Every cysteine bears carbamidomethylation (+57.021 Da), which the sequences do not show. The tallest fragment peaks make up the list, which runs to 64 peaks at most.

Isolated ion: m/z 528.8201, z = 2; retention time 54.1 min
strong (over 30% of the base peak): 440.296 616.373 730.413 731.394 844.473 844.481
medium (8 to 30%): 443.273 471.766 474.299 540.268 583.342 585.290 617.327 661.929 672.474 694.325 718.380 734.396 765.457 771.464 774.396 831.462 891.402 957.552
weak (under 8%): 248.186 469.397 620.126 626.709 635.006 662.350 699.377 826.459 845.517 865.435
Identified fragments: y4 (474.299), y6 (616.373), y7 (731.394), y8 (844.481), y9 (957.552), b6 (583.342), y8-H2O (826.459)
Peptide: VLIN[+0.9840]AADLVK (0.98)
Modified residues: deamidation on N4
Elemental formula: C48H85N11O15
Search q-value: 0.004
Protein: dihydrolipoyllysine-residue succinyltransferase (CHLRE_07g343700v5, A8ITS8)
Organism: Chlamydomonas reinhardtii

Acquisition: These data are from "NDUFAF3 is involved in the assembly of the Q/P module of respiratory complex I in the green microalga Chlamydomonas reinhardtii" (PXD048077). The sample was obtained from Chlamydomonas reinhardtii. Conditions of this sample: material: purified mitochondria; extract: immunoprecipitation eluate. Cleaved with trypsin. Mass spectrometer: Q Exactive.